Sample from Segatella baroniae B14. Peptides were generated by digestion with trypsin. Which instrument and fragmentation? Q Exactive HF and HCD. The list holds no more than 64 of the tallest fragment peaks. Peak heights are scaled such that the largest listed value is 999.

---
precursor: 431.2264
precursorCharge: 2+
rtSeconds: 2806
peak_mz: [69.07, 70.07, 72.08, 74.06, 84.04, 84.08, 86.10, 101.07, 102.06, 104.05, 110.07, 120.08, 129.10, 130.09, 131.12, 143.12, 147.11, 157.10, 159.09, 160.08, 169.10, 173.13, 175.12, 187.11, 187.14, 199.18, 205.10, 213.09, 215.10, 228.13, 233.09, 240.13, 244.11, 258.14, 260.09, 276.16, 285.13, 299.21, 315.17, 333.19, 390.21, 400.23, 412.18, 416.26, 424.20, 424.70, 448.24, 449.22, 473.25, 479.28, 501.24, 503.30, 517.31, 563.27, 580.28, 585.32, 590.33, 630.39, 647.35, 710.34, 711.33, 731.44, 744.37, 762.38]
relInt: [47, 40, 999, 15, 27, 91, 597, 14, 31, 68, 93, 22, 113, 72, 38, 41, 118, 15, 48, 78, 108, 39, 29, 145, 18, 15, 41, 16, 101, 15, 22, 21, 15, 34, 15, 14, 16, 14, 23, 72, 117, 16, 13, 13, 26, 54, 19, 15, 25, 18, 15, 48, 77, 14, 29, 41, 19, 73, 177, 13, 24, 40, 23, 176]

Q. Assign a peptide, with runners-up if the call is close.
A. VDGSLGWK
Probability: 99%

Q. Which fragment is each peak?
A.
imm(V)	72.08
imm(K-NH3)	84.08
imm(L/I)	86.10
y1-H2O	129.10
y1-NH3	130.09
y1	147.11
imm(W)	159.09
a2	187.11
b2	215.10
int(GSL-H2O)	240.13
int(GW)	244.11
int(GSL)	258.14
int(DGS)	260.09
int(GSLG)	315.17
y2	333.19
y3	390.21
y4	503.30
y5	590.33
y6	647.35
y7-H2O	744.37
y7	762.38
Likely co-fragmented peptide: MTITQIR/2 at m/z 431.74, with y1 175.12, b2 233.09, y3 416.26, y4 517.31, y5 630.39, y6 731.44